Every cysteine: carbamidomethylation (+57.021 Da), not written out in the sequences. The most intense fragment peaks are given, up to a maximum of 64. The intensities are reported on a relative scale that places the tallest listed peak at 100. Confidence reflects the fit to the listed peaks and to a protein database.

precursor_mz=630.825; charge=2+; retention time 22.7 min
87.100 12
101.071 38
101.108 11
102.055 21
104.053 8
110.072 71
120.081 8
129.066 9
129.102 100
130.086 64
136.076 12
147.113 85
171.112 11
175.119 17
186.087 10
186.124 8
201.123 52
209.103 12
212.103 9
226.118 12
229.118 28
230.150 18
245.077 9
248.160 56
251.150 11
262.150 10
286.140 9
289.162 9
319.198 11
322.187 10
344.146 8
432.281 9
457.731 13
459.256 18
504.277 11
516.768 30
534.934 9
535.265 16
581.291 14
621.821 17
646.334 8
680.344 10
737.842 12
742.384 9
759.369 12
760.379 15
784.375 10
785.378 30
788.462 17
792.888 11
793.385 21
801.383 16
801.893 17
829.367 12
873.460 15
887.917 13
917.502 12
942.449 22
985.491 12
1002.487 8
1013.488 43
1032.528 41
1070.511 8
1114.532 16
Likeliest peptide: VEDEARELATK - confident
Modified residues: none; Monoisotopic mass: 1259.6357 Da; Intensity explained: 57%; Backbone bonds with an ion: 8 of 10; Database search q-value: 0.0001; Source protein: Interferon-induced protein with tetratricopeptide repeats 1-like (LOC115590993, A0A671URK2); Residues: 230-240
Identified fragments: Imm-K at 101.108; Imm-E at 102.055; y1-H2O at 129.102; y1-NH3 at 130.086; y1 at 147.113; a2 at 201.123; b2 at 229.118; y2-H2O at 230.150; internal-ED at 245.077; y2 at 248.160; y3 at 319.198; b3 at 344.146; y4 at 432.281; y8++ at 459.256; y9++ at 516.768; y10++ at 581.291; p-H2O++ at 621.821; y7 at 788.462; b7 at 829.367; y8 at 917.502; b8 at 942.449; a9 at 985.491; b9 at 1013.488; y9 at 1032.528; b10 at 1114.532

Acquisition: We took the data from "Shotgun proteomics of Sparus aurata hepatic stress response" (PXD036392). Sample: Sparus aurata. Sample details: material: liver; trial: overcrowding; time: 54 days. The protease used was trypsin. Which instrument? Q Exactive.